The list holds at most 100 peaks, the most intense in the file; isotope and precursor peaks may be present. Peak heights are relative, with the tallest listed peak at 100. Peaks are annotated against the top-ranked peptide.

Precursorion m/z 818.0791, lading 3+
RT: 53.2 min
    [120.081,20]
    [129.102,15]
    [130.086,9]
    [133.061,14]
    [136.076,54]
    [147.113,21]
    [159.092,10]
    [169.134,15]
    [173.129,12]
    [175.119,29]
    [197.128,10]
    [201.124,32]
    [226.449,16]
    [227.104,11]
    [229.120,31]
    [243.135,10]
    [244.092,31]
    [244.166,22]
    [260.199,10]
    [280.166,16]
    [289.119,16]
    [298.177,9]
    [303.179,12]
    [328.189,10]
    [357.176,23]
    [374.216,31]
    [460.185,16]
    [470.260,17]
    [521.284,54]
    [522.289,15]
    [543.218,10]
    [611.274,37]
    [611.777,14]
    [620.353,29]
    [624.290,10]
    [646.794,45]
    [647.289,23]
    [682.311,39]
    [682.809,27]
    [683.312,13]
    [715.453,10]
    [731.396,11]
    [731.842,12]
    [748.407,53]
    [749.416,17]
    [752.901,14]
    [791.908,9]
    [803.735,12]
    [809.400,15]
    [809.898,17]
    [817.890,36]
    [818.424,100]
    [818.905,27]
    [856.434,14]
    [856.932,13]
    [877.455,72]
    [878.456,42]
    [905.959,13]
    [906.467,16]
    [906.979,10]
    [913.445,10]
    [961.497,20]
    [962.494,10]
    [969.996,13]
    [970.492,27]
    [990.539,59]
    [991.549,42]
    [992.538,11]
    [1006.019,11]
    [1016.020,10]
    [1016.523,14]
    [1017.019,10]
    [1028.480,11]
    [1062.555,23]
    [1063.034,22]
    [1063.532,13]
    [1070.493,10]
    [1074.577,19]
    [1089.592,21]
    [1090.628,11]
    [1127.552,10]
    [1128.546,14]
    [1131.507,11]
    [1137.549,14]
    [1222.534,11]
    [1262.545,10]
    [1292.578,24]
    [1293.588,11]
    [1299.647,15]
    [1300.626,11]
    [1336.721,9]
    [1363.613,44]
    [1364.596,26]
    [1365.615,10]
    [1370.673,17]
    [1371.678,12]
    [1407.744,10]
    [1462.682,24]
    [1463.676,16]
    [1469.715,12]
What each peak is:
mz,ion
120.081,imm. F
175.119,y1
243.135,int. LE
244.092,b2
303.179,y2
357.176,b3
374.216,y3
470.260,b4
521.284,y4
522.289,y4 13C
611.274,b11++
611.777,b11++ 13C
620.353,y5
646.794,b12++
682.311,b13++
682.809,b13++ 13C
683.312,b13++ 13C2
731.842,b14++
748.407,y6
749.416,y6 13C
752.901,y14++
877.455,y7
878.456,y7 13C
990.539,y8
991.549,y8 13C
1292.578,b12
1293.588,b12 13C
1363.613,b13
1462.682,b14
1463.676,b14 13C
Putative IDs:
#1 DQILPHEDSDAAAVLEQVFAQR, probability 99%
Modifications: none
Chemical formula: C106H166N30O37
Monoisotopic mass: 2451.2030 Da
Backbone bonds with an ion: 15 of 21
Precursor neutral mass: 2451.215 Da
Apparently also in the isolation window: DLVNAGAVELVAATVDHGVSSEAAR [z=3] - b2 229.120, b3 328.189, y9 913.445, y10 1028.480, y11 1127.552, y14 1370.673

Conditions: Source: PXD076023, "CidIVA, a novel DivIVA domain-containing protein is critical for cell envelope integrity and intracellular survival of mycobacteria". Sample details: organism: Mycobacterium smegmatis; material: cell lysate immunoprecipitate; treatment: anti-FLAG pull-down; time: 12 h growth. The digest was prepared with trypsin. Recorded with HCD fragmentation (instrument: orbitrap).